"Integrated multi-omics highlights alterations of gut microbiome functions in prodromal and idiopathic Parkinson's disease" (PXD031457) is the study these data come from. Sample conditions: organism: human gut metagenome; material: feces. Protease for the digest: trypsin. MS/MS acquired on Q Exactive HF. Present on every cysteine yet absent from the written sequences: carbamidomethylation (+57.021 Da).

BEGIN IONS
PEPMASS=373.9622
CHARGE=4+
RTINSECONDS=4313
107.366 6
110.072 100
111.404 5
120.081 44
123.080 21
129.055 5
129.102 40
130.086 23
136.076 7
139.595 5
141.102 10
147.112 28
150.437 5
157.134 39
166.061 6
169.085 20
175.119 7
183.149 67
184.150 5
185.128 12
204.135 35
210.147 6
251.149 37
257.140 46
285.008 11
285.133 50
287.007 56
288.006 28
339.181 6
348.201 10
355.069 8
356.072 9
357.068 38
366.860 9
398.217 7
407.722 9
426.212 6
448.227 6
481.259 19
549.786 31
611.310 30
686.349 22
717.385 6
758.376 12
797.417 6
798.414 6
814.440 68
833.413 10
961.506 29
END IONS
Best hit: IAPIHFPIREDGK
Confidence: tentative
Also possible: IAPLHFPIREDGK [tentative]
Mass alone cannot separate the I and L versions.
Peak identities under the best match: {"immonium H": 110.072, "y7": 814.440, "internal HF": 285.133, "internal HF-CO": 257.140, "immonium F": 120.081, "y1-H2O": 129.102, "a2": 157.134, "internal IH": 251.149, "y2": 204.135, "y9++": 549.786, "internal PIRED": 611.310, "y8": 961.506, "y1": 147.112, "y1-NH3": 130.086, "y8++": 481.259, "b2": 185.128, "internal PIH": 348.201, "y7++": 407.722, "y9+++": 366.860, "internal IHF": 398.217, "y7-NH3": 797.417, "y6": 717.385}